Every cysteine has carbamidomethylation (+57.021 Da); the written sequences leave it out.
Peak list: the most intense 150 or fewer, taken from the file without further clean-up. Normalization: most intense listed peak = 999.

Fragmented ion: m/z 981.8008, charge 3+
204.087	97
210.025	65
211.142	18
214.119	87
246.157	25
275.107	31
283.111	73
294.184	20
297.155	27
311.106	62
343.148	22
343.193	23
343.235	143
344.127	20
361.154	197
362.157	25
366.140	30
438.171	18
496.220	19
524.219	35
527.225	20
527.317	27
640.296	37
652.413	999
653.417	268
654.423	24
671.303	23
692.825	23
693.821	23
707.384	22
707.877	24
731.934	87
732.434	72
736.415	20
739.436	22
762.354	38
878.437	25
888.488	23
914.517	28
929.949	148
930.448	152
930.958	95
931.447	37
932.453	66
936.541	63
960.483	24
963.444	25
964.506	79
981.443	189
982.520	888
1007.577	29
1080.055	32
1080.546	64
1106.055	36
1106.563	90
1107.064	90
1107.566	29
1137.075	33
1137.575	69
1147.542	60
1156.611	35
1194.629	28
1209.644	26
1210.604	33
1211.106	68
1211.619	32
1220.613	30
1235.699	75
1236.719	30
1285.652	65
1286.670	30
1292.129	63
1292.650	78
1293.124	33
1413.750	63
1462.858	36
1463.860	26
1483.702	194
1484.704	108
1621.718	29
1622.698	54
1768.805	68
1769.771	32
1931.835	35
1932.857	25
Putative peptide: NVM(ox)YFNGNSDASTIKENQFDPPIVAR
How sure: 0.90
Modified residues: oxidation on M3; Formula: C128H195N35O43S; Theoretical neutral mass: 2942.3869 Da; Backbone bonds with an ion: 11 of 25; Organism: Homo sapiens; Neutral mass: 2942.381 Da; Residues whose order the peaks leave open: N1-V2, G7-I14, N17-Q18, F19-D20, P21-V24, A25-R26
Assigned peaks: 214.12 b2, 246.16 y2, 283.11 internal M(ox)Y-CO, 297.16 b3-CH4SO, 311.11 internal M(ox)Y, 343.15 b3-H2O, 343.24 internal TIK, 344.13 b3-NH3, 361.15 b3, 362.16 b3 iso1, 496.22 a4, 524.22 b4, 652.41 y6, 653.42 y6 iso1, 654.42 y6 iso2, 707.38 y12^2, 914.52 y8, 1080.06 y20^2, 1137.08 y21^2, 1137.58 y21^2 iso1, 1156.61 y10, 1210.60 y22^2, 1211.11 y22^2 iso1, 1285.65 y11, 1292.13 y23^2, 1413.75 y12, 1769.77 b16-H2O

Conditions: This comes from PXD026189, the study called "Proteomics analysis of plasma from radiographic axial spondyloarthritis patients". The sample was taken from Homo sapiens. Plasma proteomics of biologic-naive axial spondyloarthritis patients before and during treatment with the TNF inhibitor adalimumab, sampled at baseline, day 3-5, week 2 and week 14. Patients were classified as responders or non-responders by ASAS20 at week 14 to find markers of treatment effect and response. Sample details: material: depleted plasma; treatment: adalimumab; clinical group: axial spondyloarthritis, non-responder. The digestion used trypsin. Instrument used: Q Exactive HF.